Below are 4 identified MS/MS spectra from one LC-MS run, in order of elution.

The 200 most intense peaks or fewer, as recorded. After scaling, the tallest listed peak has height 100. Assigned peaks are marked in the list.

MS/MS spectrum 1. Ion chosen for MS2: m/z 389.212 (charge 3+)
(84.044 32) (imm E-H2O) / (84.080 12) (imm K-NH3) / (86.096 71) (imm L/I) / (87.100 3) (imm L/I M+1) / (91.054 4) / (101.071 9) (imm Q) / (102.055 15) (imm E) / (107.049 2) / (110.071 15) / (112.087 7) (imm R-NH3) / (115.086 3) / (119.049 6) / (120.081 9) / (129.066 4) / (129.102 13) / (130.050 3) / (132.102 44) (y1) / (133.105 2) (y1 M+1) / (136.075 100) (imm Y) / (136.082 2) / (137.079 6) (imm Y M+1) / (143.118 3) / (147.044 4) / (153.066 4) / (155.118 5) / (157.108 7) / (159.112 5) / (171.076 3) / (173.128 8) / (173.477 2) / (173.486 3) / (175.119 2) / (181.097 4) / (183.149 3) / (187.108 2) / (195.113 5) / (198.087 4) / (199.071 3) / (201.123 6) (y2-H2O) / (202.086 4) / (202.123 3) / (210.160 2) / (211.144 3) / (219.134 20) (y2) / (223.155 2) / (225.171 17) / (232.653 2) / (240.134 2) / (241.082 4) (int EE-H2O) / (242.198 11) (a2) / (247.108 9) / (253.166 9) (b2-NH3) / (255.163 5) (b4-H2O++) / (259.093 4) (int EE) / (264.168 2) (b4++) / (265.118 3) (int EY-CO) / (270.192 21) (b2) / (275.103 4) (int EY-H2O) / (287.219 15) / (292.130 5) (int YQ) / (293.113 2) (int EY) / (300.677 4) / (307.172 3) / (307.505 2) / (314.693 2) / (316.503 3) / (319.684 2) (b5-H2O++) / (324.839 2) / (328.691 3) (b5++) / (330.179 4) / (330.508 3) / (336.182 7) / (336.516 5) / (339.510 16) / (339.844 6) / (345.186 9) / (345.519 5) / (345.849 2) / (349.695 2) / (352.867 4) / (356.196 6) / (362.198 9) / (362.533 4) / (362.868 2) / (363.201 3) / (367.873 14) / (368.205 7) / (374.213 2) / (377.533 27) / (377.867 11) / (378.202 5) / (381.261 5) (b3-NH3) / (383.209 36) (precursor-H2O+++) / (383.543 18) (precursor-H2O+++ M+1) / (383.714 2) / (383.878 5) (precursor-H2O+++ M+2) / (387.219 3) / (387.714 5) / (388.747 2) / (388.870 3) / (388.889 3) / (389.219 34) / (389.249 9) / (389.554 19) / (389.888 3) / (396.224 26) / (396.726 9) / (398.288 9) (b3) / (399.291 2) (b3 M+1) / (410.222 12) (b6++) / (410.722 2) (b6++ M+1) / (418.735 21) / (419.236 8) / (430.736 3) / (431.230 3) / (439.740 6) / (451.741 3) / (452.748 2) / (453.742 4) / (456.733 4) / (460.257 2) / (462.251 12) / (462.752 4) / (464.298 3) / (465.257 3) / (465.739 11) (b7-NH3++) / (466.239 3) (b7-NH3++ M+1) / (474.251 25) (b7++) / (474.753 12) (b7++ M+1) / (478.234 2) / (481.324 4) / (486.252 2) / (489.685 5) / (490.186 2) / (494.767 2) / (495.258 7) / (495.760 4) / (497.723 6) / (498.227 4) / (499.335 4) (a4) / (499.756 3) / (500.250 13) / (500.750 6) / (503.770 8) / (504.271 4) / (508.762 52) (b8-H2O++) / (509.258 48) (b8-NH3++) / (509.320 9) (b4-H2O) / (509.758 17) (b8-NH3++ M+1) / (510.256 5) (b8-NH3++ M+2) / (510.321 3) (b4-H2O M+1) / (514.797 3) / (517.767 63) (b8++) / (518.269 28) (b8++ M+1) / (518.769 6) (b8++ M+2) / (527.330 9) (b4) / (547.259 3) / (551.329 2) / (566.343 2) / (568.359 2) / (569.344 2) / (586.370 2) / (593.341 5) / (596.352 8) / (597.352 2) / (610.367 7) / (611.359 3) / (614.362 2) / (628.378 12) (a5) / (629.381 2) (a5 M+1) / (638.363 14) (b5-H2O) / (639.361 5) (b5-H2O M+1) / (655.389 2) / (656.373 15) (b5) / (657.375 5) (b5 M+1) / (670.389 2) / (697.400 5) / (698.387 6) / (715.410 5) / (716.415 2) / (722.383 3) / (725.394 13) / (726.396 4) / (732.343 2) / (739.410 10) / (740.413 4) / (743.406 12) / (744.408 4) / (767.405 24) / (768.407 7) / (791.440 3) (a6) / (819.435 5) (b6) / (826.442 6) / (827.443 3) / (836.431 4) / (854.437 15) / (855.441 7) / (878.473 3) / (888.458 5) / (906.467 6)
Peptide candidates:
- RLKEEYQSL	secure

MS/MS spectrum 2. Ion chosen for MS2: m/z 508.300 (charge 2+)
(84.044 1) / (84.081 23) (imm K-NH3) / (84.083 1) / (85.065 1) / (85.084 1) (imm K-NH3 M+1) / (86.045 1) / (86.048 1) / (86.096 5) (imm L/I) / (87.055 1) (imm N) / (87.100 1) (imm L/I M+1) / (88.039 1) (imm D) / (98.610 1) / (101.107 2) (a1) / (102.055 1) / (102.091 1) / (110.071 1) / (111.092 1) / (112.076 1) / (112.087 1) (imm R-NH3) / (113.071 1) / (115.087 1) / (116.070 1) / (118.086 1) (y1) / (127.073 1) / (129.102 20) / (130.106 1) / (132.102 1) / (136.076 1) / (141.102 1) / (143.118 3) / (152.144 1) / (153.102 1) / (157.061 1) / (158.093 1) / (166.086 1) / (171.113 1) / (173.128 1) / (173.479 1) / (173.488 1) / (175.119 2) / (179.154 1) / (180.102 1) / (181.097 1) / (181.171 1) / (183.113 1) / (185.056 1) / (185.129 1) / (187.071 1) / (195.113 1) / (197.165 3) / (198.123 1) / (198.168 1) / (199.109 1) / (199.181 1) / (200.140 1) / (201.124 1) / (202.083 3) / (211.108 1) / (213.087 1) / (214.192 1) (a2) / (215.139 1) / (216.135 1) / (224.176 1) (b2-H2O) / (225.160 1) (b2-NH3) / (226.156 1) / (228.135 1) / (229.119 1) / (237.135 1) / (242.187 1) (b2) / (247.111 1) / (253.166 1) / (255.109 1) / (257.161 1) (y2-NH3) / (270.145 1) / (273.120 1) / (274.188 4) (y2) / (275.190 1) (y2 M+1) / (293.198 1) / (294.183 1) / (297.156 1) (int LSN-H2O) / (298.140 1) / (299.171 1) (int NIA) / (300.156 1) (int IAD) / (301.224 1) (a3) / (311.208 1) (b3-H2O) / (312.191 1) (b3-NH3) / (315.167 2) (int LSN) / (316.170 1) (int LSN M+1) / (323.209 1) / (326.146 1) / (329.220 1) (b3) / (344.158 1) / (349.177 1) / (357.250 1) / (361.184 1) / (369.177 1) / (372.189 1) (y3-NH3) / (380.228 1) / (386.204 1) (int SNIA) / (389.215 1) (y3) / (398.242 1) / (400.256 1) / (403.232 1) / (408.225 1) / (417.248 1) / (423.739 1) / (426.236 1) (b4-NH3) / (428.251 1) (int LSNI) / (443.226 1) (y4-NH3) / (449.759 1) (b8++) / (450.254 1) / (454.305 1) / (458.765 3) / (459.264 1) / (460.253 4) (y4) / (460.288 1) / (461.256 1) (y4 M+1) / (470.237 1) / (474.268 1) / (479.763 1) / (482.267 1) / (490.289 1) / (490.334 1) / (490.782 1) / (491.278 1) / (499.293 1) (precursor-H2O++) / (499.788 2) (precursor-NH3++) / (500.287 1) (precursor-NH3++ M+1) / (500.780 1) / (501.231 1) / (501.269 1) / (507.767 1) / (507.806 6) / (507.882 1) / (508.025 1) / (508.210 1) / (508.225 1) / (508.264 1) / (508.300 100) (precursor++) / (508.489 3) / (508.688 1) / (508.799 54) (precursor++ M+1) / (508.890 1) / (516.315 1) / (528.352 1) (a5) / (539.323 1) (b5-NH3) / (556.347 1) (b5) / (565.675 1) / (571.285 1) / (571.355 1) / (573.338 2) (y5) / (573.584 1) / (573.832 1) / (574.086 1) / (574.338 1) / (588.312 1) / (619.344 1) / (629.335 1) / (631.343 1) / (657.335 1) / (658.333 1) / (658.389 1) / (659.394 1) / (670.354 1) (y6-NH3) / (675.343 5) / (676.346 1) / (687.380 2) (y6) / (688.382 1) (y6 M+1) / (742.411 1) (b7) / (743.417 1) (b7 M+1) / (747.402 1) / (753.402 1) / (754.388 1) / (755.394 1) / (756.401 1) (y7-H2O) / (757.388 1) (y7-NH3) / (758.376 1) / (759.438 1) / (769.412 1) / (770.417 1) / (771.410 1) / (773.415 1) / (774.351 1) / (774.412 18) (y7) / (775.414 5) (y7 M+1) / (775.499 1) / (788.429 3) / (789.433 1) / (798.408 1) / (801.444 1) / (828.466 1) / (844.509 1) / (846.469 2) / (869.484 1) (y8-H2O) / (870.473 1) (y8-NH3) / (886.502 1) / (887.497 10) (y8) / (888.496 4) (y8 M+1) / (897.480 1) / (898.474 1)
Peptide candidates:
- KLSNIADRV	secure
Looks chimeric with: KLDSPRVTV (2+), giving 571.355 y5, 658.389 y6, 773.415 y7, 886.502 y8

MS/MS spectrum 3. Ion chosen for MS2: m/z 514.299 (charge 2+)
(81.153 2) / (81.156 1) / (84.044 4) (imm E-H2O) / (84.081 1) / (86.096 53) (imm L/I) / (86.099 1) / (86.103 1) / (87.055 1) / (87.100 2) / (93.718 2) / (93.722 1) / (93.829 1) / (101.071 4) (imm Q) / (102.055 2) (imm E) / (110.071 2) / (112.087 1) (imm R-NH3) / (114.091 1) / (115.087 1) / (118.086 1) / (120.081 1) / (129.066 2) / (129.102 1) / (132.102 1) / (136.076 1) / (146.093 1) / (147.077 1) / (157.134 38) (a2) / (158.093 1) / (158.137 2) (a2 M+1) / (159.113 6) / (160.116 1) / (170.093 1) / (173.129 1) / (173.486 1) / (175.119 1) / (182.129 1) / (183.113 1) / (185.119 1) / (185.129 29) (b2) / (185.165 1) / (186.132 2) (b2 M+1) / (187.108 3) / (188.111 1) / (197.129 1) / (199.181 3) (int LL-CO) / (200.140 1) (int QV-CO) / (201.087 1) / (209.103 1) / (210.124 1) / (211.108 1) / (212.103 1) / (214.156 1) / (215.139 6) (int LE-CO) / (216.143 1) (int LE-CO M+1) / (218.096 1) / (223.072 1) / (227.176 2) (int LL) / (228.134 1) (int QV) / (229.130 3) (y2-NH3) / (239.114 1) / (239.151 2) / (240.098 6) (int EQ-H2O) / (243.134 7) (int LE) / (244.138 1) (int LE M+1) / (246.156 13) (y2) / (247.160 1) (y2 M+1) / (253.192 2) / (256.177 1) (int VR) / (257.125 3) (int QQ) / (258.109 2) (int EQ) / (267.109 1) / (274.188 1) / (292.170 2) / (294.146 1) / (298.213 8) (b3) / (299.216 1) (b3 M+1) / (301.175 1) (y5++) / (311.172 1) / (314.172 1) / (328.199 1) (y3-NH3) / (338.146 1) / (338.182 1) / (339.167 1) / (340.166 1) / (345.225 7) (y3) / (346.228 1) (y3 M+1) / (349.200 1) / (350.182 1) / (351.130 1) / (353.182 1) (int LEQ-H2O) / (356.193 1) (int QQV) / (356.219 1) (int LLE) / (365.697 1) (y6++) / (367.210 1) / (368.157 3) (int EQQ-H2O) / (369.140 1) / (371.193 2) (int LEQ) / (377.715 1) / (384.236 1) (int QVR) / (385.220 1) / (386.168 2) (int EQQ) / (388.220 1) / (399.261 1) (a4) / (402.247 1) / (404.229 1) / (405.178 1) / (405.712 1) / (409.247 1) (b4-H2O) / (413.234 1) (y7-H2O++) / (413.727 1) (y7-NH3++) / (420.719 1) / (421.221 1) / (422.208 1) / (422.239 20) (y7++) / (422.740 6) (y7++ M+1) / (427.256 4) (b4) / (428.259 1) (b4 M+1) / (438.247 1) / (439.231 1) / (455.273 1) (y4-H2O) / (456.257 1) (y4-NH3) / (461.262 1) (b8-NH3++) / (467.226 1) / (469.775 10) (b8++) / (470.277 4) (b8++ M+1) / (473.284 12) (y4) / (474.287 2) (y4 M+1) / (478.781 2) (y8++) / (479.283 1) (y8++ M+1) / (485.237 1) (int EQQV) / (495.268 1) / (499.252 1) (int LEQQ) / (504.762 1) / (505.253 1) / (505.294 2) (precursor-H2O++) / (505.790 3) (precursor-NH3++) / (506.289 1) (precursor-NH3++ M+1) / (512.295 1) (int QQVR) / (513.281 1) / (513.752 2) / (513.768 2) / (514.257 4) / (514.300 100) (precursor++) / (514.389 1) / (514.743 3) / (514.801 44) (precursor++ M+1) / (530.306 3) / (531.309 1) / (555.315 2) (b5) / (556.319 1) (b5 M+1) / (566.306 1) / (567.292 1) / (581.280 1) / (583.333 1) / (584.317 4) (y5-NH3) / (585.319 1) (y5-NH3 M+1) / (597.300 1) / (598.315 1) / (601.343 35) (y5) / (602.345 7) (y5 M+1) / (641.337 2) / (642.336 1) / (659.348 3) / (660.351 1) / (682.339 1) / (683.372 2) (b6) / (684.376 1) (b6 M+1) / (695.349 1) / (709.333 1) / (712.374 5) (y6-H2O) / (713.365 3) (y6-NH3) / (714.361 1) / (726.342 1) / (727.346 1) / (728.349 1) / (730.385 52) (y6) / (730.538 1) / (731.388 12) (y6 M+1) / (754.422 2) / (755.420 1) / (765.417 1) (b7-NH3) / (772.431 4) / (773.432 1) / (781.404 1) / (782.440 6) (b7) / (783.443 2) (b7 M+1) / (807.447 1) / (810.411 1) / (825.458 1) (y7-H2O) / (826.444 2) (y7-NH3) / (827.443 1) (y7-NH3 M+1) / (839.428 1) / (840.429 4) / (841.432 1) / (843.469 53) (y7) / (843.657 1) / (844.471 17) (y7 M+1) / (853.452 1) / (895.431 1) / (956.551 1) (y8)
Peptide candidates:
- ALLEQQVRA	secure

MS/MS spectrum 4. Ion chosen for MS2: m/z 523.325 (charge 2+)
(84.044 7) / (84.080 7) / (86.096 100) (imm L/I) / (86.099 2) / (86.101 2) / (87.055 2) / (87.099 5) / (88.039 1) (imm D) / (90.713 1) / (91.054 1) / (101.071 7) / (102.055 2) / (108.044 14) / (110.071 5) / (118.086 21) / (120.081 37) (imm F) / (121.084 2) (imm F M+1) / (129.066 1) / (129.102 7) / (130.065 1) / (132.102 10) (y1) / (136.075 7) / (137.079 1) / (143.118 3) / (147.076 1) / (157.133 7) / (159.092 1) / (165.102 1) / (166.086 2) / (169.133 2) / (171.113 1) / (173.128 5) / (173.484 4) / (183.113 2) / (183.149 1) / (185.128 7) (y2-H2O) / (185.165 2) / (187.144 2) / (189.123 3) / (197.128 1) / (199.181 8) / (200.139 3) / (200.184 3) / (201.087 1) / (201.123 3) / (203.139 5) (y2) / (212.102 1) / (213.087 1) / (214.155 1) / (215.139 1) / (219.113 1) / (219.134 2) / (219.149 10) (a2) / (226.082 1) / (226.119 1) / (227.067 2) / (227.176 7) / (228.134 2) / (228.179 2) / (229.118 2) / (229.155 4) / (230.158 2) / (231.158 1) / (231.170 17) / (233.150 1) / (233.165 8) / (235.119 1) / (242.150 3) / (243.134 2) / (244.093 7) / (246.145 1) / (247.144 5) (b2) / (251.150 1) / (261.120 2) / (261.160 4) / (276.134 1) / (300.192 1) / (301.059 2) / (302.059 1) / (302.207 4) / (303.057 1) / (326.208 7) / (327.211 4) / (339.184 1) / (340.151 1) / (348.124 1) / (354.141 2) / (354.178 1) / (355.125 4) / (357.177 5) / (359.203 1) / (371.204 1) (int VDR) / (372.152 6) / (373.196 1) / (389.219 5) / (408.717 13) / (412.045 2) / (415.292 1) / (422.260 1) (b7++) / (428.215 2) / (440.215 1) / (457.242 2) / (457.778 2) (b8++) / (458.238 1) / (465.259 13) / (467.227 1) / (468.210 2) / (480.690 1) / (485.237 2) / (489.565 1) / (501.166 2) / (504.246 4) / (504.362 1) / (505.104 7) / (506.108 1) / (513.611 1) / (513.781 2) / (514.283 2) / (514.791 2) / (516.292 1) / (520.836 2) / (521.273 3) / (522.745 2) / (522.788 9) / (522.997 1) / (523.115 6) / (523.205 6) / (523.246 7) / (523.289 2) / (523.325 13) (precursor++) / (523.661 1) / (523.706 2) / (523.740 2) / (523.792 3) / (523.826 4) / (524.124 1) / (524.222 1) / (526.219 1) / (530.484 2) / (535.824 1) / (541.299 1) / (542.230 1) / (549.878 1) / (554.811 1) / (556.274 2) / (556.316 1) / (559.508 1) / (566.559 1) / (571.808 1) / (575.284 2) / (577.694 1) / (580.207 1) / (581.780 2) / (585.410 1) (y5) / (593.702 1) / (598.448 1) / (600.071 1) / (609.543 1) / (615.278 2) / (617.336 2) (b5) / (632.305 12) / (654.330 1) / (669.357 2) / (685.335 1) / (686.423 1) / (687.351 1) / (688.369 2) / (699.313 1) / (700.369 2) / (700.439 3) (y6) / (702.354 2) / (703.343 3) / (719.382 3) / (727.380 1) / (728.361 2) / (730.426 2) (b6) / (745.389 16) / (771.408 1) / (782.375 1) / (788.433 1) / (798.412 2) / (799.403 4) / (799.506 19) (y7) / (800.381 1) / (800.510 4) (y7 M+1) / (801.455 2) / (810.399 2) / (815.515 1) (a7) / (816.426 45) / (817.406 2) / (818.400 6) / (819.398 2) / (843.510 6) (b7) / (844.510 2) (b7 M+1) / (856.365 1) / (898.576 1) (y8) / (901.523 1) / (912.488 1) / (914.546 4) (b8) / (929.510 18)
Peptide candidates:
- FVVDRLIAL	secure

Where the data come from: Derived from Homo sapiens. Recorded for this sample: run type: fraction series; strain: SK-N-MC expressing HLA-A*02:01; material: cells; health: Ewing sarcoma; treatment: interferon gamma; dose: 100 IU/mL; time: 24 h; extract: HLA class I peptides (bb7.2 immunoprecipitation); fraction: 5. The peptides were analyzed without enzymatic digestion. The instrument was Orbitrap Fusion, and the fragmentation method was HCD.